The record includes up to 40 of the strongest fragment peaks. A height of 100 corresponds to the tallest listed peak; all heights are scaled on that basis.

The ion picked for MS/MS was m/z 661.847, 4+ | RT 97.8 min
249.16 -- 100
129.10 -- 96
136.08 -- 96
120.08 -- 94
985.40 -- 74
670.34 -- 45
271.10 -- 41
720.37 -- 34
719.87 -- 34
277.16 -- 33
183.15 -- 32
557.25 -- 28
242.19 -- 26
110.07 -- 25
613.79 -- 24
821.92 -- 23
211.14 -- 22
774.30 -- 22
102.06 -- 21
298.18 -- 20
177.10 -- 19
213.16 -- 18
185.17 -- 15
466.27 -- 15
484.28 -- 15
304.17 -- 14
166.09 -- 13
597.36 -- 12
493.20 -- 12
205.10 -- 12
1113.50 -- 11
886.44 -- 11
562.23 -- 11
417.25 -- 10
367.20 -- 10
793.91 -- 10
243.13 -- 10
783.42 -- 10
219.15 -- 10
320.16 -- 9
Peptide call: YLPLSSVLEGFVILKPNPDYQHD, 0.99
Mods: none
Formula: C124H186N28O36
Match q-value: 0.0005
Specificity: one end was not made by the enzyme
Peak identities: y2 271.10, y4 562.23, y6 774.30, y8 985.40, y8++ 493.20, y9 1113.50, y9++ 557.25, y10++ 613.79, y11++ 670.34, y12++ 719.87, y14++ 821.92, y15++ 886.44, b2 277.16, a2 249.16, int(GF-CO) 177.10, int(LP-CO) 183.15, int(VL-CO) 185.17, int(GF) 205.10, int(LP) 211.14, int(VL) 213.16, int(LK) 242.19, int(LE) 243.13, int(PLS) 298.18, int(GFV) 304.17, int(GFVI) 417.25, int(PLSSV) 484.28, int(PLSSVL) 597.36, Imm-E 102.06, Imm-H 110.07, Imm-F 120.08, Imm-Y 136.08, y12++ M+1 720.37

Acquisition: Biological source: Marchantia polymorpha. Peptides were produced with trypsin as the protease. The measurements used Q Exactive as the mass spectrometer and HCD for fragmentation.